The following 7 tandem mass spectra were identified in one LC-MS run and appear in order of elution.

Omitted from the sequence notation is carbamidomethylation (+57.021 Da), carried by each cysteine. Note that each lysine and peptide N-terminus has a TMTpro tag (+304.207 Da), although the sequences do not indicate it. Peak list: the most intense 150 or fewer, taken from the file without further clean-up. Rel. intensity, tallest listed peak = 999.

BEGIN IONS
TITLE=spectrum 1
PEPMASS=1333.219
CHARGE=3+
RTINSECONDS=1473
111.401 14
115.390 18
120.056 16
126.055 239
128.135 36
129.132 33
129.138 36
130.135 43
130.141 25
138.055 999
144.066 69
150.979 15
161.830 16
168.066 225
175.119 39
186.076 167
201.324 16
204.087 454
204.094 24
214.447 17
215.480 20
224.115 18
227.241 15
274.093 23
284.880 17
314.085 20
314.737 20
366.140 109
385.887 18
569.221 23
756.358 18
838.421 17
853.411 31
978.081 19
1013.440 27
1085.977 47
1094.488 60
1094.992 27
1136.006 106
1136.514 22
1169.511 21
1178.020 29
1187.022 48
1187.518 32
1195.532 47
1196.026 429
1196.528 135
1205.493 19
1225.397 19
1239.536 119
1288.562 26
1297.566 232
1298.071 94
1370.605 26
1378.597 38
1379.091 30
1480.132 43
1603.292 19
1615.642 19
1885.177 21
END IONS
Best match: GPNCSEPECPGNCHLR with an N-glycan of about 1810 Da, composition not settled [0.90]
Precursor neutral mass: 3996.635 Da
Fragment ions:
  175.119 y1
  756.358 y6
  853.411 y7
  1013.440 y8
  1239.536 y10
  1615.642 y13
  138.055 HexNAc fragment
  144.066 HexNAc fragment
  168.066 HexNAc-2H2O
  186.076 HexNAc-H2O
  204.087 HexNAc
  366.140 HexHexNAc
  1094.488 Y0++
  1196.026 Y1++
  1297.566 Y2++
  1370.605 Y2+Fuc++
  1378.597 Y3++
  128.135 reporter
  129.132 reporter
  129.138 reporter
  130.135 reporter
  130.141 reporter
  1094.992 Y0++ isotope
  1196.528 Y1++ isotope
  1298.071 Y2++ isotope
  1379.091 Y3++ isotope

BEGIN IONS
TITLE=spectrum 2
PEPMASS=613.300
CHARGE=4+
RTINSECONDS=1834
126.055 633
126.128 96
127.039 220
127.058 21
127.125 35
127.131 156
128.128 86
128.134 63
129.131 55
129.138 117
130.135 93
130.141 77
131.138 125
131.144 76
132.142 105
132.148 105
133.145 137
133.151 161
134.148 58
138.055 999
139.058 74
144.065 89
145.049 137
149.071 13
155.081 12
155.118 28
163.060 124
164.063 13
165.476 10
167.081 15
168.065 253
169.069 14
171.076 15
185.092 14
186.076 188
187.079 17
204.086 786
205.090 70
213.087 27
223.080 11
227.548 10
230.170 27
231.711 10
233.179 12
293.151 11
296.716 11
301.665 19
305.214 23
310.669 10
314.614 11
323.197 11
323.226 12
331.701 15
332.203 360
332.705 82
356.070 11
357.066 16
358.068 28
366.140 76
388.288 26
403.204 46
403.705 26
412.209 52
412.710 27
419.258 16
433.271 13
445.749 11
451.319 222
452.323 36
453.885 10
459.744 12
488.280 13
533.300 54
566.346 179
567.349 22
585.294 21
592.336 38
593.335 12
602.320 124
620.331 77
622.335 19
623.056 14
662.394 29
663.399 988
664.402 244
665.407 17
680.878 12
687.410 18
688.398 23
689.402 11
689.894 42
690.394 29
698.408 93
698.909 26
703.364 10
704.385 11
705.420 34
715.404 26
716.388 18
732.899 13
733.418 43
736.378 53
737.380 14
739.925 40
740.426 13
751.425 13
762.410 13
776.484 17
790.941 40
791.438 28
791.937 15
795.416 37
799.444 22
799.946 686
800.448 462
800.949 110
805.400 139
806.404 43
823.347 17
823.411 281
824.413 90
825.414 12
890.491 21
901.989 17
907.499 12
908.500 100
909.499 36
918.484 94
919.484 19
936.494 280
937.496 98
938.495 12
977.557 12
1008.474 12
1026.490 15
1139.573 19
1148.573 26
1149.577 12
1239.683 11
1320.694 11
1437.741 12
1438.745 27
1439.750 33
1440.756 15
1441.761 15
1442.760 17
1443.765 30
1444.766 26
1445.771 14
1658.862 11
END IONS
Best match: N[+1054.3700]NSIPDK [0.90]
Matched intensity: 68% | Precursor neutral mass: 2449.171 Da
Fragment ions:
  451.319 y1
  566.346 y2
  663.399 y3
  332.203 y3++
  776.484 y4
  977.557 y6
  419.258 b1
  533.300 b2
  620.331 b3
  733.418 b4
  323.197 y3-H2O++
  602.320 b3-H2O
  715.404 b4-H2O
  716.388 b4-NH3
  592.336 a3
  705.420 a4
  138.055 HexNAc fragment
  144.065 HexNAc fragment
  168.065 HexNAc-2H2O
  186.076 HexNAc-H2O
  204.086 HexNAc
  366.140 HexHexNAc
  698.408 Y0++
  799.946 Y1++
  185.092 internal-PD-CO
  213.087 internal-PD
  305.214 intact tag
  126.128 reporter
  127.125 reporter
  127.131 reporter
  128.128 reporter
  128.134 reporter
  129.131 reporter
  129.138 reporter
  130.135 reporter
  130.141 reporter
  131.138 reporter
  131.144 reporter
  132.142 reporter
  132.148 reporter
  133.145 reporter
  133.151 reporter
  134.148 reporter
  139.058 HexNAc fragment isotope
  169.069 HexNAc-2H2O isotope
  187.079 HexNAc-H2O isotope
  205.090 HexNAc isotope
  332.705 y3++ isotope
  452.323 y1 isotope
  567.349 y2 isotope
  593.335 a3 isotope
  664.402 y3 isotope
  665.407 y3 2nd isotope
  698.909 Y0++ isotope
  800.448 Y1++ isotope
  800.949 Y1++ 2nd isotope

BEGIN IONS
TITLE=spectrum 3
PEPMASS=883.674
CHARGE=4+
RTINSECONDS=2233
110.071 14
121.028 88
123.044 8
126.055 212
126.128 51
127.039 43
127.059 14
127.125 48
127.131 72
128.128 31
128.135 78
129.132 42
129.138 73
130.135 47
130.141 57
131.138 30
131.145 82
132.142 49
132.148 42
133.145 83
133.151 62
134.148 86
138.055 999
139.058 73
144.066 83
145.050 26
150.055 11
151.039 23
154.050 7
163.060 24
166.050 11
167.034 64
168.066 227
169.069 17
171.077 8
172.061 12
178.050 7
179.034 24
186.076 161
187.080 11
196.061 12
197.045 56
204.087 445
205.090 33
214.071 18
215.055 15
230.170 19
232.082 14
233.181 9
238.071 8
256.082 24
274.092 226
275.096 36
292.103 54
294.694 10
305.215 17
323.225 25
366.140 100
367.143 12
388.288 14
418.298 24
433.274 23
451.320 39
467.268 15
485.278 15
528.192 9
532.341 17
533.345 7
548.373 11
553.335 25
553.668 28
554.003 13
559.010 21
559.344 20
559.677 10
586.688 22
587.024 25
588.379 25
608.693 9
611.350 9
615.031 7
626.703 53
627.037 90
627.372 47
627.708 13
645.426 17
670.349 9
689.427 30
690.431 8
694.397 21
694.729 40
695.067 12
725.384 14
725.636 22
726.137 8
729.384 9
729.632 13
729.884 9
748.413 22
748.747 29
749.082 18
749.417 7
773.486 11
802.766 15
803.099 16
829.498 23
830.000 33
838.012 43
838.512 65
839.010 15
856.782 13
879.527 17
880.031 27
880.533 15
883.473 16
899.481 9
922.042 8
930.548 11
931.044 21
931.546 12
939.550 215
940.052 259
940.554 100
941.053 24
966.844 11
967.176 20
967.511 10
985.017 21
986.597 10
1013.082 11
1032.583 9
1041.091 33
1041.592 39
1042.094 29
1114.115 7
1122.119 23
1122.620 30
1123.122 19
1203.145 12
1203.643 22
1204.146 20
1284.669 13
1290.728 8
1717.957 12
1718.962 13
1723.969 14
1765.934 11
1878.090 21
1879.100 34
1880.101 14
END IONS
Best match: QVIQNVTHK, glycosylated (about 1857 Da of glycan, composition uncertain) [0.90]
Precursor neutral mass: 3530.667 Da
Fragment ions:
  451.320 y1
  588.379 y2
  294.694 y2++
  689.427 y3
  433.274 b1
  532.341 b2
  645.426 b3
  773.486 b4
  986.597 b6
  138.055 HexNAc fragment
  144.066 HexNAc fragment
  168.066 HexNAc-2H2O
  186.076 HexNAc-H2O
  204.087 HexNAc
  274.092 NeuAc-H2O
  292.103 NeuAc
  366.140 HexHexNAc
  559.010 Y0+++
  626.703 Y1+++
  694.397 Y2+++
  748.413 Y3+++
  838.012 Y0++
  939.550 Y1++
  1041.091 Y2++
  1122.119 Y3++
  1203.145 Y4++
  1878.090 Y1
  110.071 Imm-H
  305.215 intact tag
  126.128 reporter
  127.125 reporter
  127.131 reporter
  128.128 reporter
  128.135 reporter
  129.132 reporter
  129.138 reporter
  130.135 reporter
  130.141 reporter
  131.138 reporter
  131.145 reporter
  132.142 reporter
  132.148 reporter
  133.145 reporter
  133.151 reporter
  134.148 reporter
  139.058 HexNAc fragment isotope
  169.069 HexNAc-2H2O isotope
  187.080 HexNAc-H2O isotope
  205.090 HexNAc isotope
  275.096 NeuAc-H2O isotope
  367.143 HexHexNAc isotope
  533.345 b2 isotope
  559.344 Y0+++ isotope
  559.677 Y0+++ 2nd isotope
  627.037 Y1+++ isotope
  627.372 Y1+++ 2nd isotope
  627.708 Y1+++ 3rd isotope
  690.431 y3 isotope
  694.729 Y2+++ isotope
  695.067 Y2+++ 2nd isotope
  748.747 Y3+++ isotope
  749.082 Y3+++ 2nd isotope
  749.417 Y3+++ 3rd isotope
  838.512 Y0++ isotope
  839.010 Y0++ 2nd isotope
  940.052 Y1++ isotope
  940.554 Y1++ 2nd isotope
  941.053 Y1++ 3rd isotope
  1041.592 Y2++ isotope
  1042.094 Y2++ 2nd isotope
  1122.620 Y3++ isotope
  1123.122 Y3++ 2nd isotope
  1203.643 Y4++ isotope
  1204.146 Y4++ 2nd isotope
  1879.100 Y1 isotope
  1880.101 Y1 2nd isotope

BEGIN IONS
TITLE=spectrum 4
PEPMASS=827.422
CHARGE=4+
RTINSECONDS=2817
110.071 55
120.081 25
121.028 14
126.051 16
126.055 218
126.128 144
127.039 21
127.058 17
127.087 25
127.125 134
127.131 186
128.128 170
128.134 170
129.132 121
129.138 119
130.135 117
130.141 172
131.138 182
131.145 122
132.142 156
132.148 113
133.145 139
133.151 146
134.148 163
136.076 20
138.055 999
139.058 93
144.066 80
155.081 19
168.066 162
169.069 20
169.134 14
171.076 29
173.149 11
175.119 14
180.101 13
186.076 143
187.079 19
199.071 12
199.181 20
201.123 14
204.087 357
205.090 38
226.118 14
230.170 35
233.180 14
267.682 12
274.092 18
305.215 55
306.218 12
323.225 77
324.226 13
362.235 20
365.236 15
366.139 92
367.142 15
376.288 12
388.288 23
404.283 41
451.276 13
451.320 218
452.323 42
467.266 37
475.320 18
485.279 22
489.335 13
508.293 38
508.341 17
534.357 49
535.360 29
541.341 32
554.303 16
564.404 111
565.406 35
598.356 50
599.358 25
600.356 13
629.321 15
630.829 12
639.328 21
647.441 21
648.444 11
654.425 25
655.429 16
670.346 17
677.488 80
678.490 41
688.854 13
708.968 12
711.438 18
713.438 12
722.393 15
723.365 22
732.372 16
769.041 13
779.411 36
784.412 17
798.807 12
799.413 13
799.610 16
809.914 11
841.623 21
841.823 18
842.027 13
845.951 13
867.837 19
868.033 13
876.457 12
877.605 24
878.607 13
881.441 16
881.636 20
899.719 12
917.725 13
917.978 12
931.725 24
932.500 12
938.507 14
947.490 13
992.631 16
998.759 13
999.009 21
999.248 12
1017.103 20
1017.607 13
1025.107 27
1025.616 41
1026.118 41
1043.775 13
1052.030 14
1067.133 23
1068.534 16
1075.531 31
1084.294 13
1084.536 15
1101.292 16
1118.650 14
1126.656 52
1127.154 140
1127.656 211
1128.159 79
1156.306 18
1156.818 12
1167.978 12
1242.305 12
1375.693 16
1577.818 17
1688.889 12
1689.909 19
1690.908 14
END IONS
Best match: VHIN[+1257.4494]TTSDSILLK [0.90]
Matched intensity: 69% | Precursor neutral mass: 3305.659 Da
Fragment ions:
  451.320 y1
  564.404 y2
  677.488 y3
  877.605 y5
  992.631 y6
  404.283 b1
  541.341 b2
  654.425 b3
  376.288 a1
  138.055 HexNAc fragment
  144.066 HexNAc fragment
  168.066 HexNAc-2H2O
  186.076 HexNAc-H2O
  204.087 HexNAc
  366.139 HexHexNAc
  1025.107 Y0++
  1126.656 Y1++
  201.123 internal-SI
  110.071 Imm-H
  305.215 intact tag
  126.128 reporter
  127.125 reporter
  127.131 reporter
  128.128 reporter
  128.134 reporter
  129.132 reporter
  129.138 reporter
  130.135 reporter
  130.141 reporter
  131.138 reporter
  131.145 reporter
  132.142 reporter
  132.148 reporter
  133.145 reporter
  133.151 reporter
  134.148 reporter
  139.058 HexNAc fragment isotope
  169.069 HexNAc-2H2O isotope
  187.079 HexNAc-H2O isotope
  205.090 HexNAc isotope
  306.218 intact tag isotope
  367.142 HexHexNAc isotope
  452.323 y1 isotope
  565.406 y2 isotope
  655.429 b3 isotope
  678.490 y3 isotope
  878.607 y5 isotope
  1025.616 Y0++ isotope
  1026.118 Y0++ 2nd isotope

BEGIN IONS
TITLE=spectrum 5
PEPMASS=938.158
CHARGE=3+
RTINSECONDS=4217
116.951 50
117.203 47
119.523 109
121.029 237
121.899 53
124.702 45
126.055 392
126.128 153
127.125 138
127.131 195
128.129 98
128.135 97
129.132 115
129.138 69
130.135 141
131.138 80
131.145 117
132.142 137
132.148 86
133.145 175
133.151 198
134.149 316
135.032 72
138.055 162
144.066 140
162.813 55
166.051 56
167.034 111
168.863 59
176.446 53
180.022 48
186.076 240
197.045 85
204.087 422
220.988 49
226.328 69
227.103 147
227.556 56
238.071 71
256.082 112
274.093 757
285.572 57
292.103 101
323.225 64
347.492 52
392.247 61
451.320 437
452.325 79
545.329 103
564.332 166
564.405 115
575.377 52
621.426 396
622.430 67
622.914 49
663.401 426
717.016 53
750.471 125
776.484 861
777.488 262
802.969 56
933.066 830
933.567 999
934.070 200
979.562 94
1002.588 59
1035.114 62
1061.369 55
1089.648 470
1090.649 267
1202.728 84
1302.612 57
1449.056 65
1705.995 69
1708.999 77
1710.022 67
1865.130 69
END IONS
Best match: SATVIPEIEGIK and O-linked sugar of composition HexNAc1Hex1NeuAc2 (+947.323 Da), position not fixed by the fragments [0.90]
Precursor neutral mass: 2811.452 Da
Fragment ions:
  451.320 y1
  564.405 y2
  621.426 y3
  750.471 y4
  1089.648 y7
  545.329 y7++
  1202.728 y8
  392.247 b1
  564.332 b3
  663.401 b4
  776.484 b5
  1002.588 b7
  138.055 HexNAc fragment
  144.066 HexNAc fragment
  186.076 HexNAc-H2O
  204.087 HexNAc
  274.093 NeuAc-H2O
  292.103 NeuAc
  933.066 Y0++
  1865.130 Y0
  227.103 internal-PE
  126.128 reporter
  127.125 reporter
  127.131 reporter
  128.129 reporter
  128.135 reporter
  129.132 reporter
  129.138 reporter
  130.135 reporter
  131.138 reporter
  131.145 reporter
  132.142 reporter
  132.148 reporter
  133.145 reporter
  133.151 reporter
  134.149 reporter
  452.325 y1 isotope
  622.430 y3 isotope
  777.488 b5 isotope
  933.567 Y0++ isotope
  934.070 Y0++ 2nd isotope
  1090.649 y7 isotope

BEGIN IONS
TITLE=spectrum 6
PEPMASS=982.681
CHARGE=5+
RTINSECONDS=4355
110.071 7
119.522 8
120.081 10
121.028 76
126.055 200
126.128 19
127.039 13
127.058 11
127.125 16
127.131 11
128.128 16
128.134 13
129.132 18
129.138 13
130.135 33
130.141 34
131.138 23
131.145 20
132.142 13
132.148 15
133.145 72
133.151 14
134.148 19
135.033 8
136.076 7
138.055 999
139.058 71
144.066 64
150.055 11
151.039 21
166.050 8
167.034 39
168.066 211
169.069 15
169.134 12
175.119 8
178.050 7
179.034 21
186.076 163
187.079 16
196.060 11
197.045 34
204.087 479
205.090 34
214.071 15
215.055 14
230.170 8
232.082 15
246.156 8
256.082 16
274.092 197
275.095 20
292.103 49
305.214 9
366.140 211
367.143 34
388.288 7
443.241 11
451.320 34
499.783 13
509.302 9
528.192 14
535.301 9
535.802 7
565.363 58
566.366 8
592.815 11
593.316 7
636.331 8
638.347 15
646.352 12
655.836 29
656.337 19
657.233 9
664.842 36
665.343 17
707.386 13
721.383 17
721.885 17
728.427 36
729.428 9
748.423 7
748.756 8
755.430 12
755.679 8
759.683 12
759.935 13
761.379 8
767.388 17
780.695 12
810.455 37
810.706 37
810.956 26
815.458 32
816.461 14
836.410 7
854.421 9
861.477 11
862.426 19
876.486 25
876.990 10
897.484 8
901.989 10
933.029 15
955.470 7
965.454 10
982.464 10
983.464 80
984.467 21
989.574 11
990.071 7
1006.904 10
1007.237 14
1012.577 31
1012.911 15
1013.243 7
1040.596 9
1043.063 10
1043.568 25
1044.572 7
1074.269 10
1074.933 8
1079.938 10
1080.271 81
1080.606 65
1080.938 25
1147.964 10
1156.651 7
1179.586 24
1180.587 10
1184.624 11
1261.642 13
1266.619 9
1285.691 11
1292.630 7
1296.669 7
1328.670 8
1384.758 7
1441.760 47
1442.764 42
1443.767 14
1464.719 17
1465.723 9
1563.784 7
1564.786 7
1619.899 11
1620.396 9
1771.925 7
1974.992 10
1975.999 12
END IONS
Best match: VDKDLQSLEDILHQVEN[+1872.6505]K selected as M+1 [0.90]
Matched intensity: 68% | Precursor neutral mass: 4908.369 Da (M+1 peak)
Fragment ions:
  451.320 y1
  565.363 y2
  1043.063 y15++
  876.486 b10++
  933.029 b11++
  989.574 b12++
  810.455 b9-NH3++
  138.055 HexNAc fragment
  144.066 HexNAc fragment
  168.066 HexNAc-2H2O
  186.076 HexNAc-H2O
  204.087 HexNAc
  274.092 NeuAc-H2O
  292.103 NeuAc
  366.140 HexHexNAc
  528.192 Hex2HexNAc
  759.683 Y0++++
  1012.577 Y0+++
  1080.271 Y1+++
  305.214 intact tag
  126.128 reporter
  127.125 reporter
  127.131 reporter
  128.128 reporter
  128.134 reporter
  129.132 reporter
  129.138 reporter
  130.135 reporter
  130.141 reporter
  131.138 reporter
  131.145 reporter
  132.142 reporter
  132.148 reporter
  133.145 reporter
  133.151 reporter
  134.148 reporter
  139.058 HexNAc fragment isotope
  169.069 HexNAc-2H2O isotope
  187.079 HexNAc-H2O isotope
  205.090 HexNAc isotope
  275.095 NeuAc-H2O isotope
  367.143 HexHexNAc isotope
  566.366 y2 isotope
  759.935 Y0++++ isotope
  810.956 b9-NH3++ isotope
  876.990 b10++ isotope
  990.071 b12++ isotope
  1012.911 Y0+++ isotope
  1013.243 Y0+++ 2nd isotope
  1043.568 y15++ isotope
  1080.606 Y1+++ isotope
  1080.938 Y1+++ 2nd isotope

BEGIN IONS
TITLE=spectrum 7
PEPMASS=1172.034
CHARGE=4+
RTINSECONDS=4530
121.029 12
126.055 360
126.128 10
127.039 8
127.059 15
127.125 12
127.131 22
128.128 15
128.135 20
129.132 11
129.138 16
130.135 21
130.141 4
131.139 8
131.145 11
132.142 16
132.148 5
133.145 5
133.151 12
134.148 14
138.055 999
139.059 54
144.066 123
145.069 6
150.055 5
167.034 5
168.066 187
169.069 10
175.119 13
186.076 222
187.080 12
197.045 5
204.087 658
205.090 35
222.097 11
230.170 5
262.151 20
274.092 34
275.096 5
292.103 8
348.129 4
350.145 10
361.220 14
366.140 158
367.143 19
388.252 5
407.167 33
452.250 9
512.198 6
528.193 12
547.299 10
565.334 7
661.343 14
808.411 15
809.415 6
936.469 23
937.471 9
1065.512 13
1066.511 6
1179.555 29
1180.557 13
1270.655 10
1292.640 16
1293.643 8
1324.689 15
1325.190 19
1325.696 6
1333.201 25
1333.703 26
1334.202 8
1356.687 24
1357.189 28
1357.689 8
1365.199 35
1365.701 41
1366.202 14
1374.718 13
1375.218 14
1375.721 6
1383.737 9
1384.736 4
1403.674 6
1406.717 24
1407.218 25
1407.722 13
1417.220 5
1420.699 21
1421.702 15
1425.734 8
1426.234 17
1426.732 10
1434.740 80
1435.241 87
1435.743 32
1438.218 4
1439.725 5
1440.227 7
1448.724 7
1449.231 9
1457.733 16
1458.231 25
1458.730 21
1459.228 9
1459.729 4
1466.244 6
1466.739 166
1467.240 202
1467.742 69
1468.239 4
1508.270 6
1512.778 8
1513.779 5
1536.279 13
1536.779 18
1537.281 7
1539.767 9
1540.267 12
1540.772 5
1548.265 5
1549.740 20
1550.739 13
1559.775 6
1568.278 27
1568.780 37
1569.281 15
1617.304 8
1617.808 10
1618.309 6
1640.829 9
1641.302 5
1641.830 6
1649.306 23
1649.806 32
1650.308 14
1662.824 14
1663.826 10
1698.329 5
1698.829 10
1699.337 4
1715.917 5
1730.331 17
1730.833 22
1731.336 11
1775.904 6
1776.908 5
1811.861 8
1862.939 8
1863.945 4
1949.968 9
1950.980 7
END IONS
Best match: M[+15.9949]LNTSSLLEQLNEQFNWVSR with an N-glycan of about 1956 Da, composition not settled [0.90]
Precursor neutral mass: 4684.107 Da
Fragment ions:
  175.119 y1
  262.151 y2
  361.220 y3
  547.299 y4
  661.343 y5
  808.411 y6
  936.469 y7
  1065.512 y8
  1179.555 y9
  1292.640 y10
  1420.699 y11
  1549.740 y12
  1662.824 y13
  138.055 HexNAc fragment
  144.066 HexNAc fragment
  168.066 HexNAc-2H2O
  186.076 HexNAc-H2O
  204.087 HexNAc
  366.140 HexHexNAc
  528.193 Hex2HexNAc
  1365.199 Y0++
  1466.739 Y1++
  1568.278 Y2++
  1649.306 Y3++
  1730.331 Y4++
  126.128 reporter
  127.125 reporter
  127.131 reporter
  128.128 reporter
  128.135 reporter
  129.132 reporter
  129.138 reporter
  130.135 reporter
  130.141 reporter
  131.139 reporter
  131.145 reporter
  132.142 reporter
  132.148 reporter
  133.145 reporter
  133.151 reporter
  134.148 reporter
  139.059 HexNAc fragment isotope
  145.069 HexNAc fragment isotope
  169.069 HexNAc-2H2O isotope
  187.080 HexNAc-H2O isotope
  205.090 HexNAc isotope
  367.143 HexHexNAc isotope
  809.415 y6 isotope
  937.471 y7 isotope
  1066.511 y8 isotope
  1180.557 y9 isotope
  1293.643 y10 isotope
  1365.701 Y0++ isotope
  1366.202 Y0++ 2nd isotope
  1421.702 y11 isotope
  1467.240 Y1++ isotope
  1467.742 Y1++ 2nd isotope
  1468.239 Y1++ 3rd isotope
  1550.739 y12 isotope
  1568.780 Y2++ isotope
  1569.281 Y2++ 2nd isotope
  1649.806 Y3++ isotope
  1650.308 Y3++ 2nd isotope
  1663.826 y13 isotope
  1730.833 Y4++ isotope
  1731.336 Y4++ 2nd isotope

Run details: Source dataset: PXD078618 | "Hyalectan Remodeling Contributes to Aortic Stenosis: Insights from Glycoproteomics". Organism of origin: Homo sapiens. The sample: material: aortic valve leaflet; extract: guanidine HCl extract, glycopeptide enriched (HILIC-Z); multiplexed groups: control valve, noncalcified and calcified regions of diseased valve, pooled reference. Protease for the digest: trypsin. Fragmentation was carried out by HCD, with Orbitrap Ascend as the instrument.